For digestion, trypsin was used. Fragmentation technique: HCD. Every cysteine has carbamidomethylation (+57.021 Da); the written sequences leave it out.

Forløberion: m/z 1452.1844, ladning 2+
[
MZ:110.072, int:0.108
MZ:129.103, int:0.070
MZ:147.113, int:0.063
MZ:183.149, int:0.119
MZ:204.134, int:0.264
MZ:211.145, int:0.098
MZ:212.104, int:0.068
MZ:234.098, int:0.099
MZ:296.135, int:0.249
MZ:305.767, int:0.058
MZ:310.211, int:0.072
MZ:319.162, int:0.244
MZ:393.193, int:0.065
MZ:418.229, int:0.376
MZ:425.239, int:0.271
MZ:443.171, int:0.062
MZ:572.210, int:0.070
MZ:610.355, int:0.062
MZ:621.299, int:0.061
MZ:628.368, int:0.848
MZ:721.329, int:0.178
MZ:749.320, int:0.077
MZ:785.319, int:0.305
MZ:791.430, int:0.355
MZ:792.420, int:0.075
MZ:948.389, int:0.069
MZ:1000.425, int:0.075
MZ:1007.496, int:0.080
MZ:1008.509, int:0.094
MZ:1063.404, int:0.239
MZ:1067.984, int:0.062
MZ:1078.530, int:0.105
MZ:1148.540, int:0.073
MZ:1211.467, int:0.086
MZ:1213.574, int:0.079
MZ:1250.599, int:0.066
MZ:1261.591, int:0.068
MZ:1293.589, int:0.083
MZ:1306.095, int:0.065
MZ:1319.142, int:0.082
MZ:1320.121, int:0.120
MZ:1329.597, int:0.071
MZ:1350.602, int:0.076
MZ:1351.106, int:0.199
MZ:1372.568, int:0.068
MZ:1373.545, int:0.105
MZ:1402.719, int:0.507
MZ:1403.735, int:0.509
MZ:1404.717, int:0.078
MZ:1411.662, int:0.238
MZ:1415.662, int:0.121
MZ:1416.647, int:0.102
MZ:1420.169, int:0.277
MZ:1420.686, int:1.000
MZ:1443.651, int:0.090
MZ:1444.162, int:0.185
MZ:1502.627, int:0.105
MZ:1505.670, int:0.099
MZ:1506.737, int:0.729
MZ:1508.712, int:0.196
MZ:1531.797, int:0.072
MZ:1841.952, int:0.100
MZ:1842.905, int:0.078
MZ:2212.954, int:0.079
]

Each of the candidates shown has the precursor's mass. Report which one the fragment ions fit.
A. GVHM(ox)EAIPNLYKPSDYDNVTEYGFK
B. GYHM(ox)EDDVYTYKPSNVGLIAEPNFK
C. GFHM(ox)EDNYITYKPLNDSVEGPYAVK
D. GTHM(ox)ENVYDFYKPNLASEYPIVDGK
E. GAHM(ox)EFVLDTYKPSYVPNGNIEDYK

The answer is GTHM(ox)ENVYDFYKPNLASEYPIVDGK, option D. Ion types: b and y; matched: 3 for A, 1 for B, 2 for C, 17 for D and 2 for E.

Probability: 99%
Ion assignments:
* 147.113 = y1 +K
* 204.134 = y2 +G
* 319.162 = y3 +D
* 418.229 = y4 +V
* 628.368 = y6 +PI
* 791.430 = y7 +Y
* 1007.496 = y9 +SE
* 1078.530 = y10 +A
* 1402.719 = y13 +PNL
* 296.135 = b3 +GTH
* 443.171 = b4 +M(ox)
* 572.210 = b5 +E
* 785.319 = b7 +NV
* 948.389 = b8 +Y
* 1063.404 = b9 +D
* 1373.545 = b11 +FY
* 1350.602 = b23²⁺
* 129.103 = y1-H2O
* 610.355 = y6-H2O
* 721.329 = b7-CH4SO
* 1443.651 = precursor-NH3²⁺
* 310.211 = int PIV
* 425.239 = int PIVD
* 110.072 = H immonium
* 1351.106 = b23²⁺ M+1
* 1444.162 = precursor-NH3²⁺ M+1